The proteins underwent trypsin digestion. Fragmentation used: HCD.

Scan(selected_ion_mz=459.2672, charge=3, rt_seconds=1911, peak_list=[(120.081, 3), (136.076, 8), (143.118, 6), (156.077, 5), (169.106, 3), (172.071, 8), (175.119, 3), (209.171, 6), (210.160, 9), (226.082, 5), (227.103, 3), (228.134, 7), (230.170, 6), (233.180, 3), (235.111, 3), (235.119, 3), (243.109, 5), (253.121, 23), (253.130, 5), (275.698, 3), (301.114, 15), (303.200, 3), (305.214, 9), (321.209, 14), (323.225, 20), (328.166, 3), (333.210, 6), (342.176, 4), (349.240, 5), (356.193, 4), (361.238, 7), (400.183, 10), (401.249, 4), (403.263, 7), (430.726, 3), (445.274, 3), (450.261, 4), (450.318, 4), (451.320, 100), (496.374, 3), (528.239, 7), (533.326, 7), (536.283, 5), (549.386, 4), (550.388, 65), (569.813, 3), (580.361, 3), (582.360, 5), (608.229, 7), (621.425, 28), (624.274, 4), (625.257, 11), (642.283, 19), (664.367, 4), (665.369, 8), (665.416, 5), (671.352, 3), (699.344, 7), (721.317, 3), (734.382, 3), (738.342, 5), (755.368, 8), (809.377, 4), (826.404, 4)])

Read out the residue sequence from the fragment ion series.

Neutral mass 1374.780 Da (precursor m/z 459.2672, 3+).

From the C-terminus, the y series, with water plus one proton (19.018) as its origin:
y1 451.320: +432.302 = K(+304.21)
y2 550.388: +99.068 = V
y3 621.425: +71.037 = A
Final y -> MH+: 754.36 = an unresolved gap

b series from the N-terminal end, starting value H+ (1.007):
b2 172.071: +171.064 = maybe G + N; order not shown
b3 301.114: +129.043 = E
b4 400.183: +99.069 = V
b5 528.239: +128.056 = Q
b6 642.283: +114.044 = N
b7 755.368: +113.085 = L/I
b8 826.404: +71.036 = A
From the final b ion to the whole peptide (MH+ minus water): 531.37 = maybe K(+304.21) + V; order not shown

These singly charged ions give only part of the sequence: (171.064 Da)EVQNLAVK(+304.21). L is written for L/I.

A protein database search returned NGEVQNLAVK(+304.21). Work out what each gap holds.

- NG: calculated 171.064, observed 171.064
Total: 1374.779 Da calculated, 1374.780 Da from the precursor.

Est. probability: 0.99
Peak assignments: 172.071 (b2+) | 228.134 (internal-VQ) | 243.109 (internal-QN) | 275.698 (y2++) | 301.114 (b3+) | 305.214 (whole tag) | 342.176 (internal-VQN) | 356.193 (internal-QNL) | 400.183 (b4+) | 451.320 (y1+) | 528.239 (b5+) | 550.388 (y2+) | 621.425 (y3+) | 624.274 (b6-H2O+) | 625.257 (b6-NH3+) | 642.283 (b6+) | 738.342 (b7-NH3+) | 755.368 (b7+) | 809.377 (b8-NH3+) | 826.404 (b8+)